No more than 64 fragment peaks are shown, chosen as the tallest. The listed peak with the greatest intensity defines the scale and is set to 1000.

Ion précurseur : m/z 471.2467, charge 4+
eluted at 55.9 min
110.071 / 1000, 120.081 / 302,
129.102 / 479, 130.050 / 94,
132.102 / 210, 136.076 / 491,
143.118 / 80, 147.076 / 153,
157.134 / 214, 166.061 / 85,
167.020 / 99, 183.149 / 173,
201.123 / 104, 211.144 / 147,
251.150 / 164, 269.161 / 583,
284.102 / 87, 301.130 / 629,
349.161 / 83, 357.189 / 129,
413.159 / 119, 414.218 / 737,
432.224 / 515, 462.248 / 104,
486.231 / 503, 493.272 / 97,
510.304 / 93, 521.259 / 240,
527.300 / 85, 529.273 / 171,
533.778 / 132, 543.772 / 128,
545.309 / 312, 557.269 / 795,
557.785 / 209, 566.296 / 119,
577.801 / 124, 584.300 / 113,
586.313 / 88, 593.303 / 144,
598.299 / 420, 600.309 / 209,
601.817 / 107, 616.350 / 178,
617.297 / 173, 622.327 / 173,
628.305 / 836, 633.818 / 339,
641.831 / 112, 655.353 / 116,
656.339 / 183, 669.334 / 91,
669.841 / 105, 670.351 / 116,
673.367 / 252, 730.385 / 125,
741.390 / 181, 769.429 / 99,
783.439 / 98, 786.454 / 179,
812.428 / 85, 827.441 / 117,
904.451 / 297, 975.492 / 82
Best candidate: M(ox)QHLIAREAEAAIYHL, 0.99
Molecular formula: C83H132N24O24S
Backbone bonds with an ion: 9 of 15
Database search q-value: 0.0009
Measured neutral mass: 1880.958 Da
Stretches of unproven order: M1-H3, A6-A9
Peaks accounted for: Imm-H (110.071), y1 (132.102), Imm-Y (136.076), y2-H2O (251.150), y2 (269.161), b3-CH4SO (349.161), int(ARE) (357.189), b3 (413.159), y3-H2O (414.218), y3 (432.224), b4-CH4SO (462.248), int(REAE) (486.231), y4-H2O (527.300), b9(2+) (533.778), y4 (545.309), y10-H2O(2+) (577.801), b15(3+) (584.300), b10(2+) (598.299), y5 (616.350), y11(2+) (622.327), b11(2+) (633.818), b12(2+) (669.334), b12(2+) M+1 (669.841), y12-NH3(2+) (670.351)

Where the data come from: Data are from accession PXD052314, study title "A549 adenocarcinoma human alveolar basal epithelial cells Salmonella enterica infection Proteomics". Species in the dataset: Escherichia coli and Homo sapiens. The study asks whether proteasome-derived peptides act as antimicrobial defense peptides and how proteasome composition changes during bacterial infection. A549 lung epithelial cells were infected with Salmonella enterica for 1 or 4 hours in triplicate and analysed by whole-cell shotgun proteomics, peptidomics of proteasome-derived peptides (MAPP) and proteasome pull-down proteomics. The sample: strain: A549; material: cells. The spectra come from peptides that were not subjected to protease digestion. Instrument: Orbitrap Exploris 480, HCD.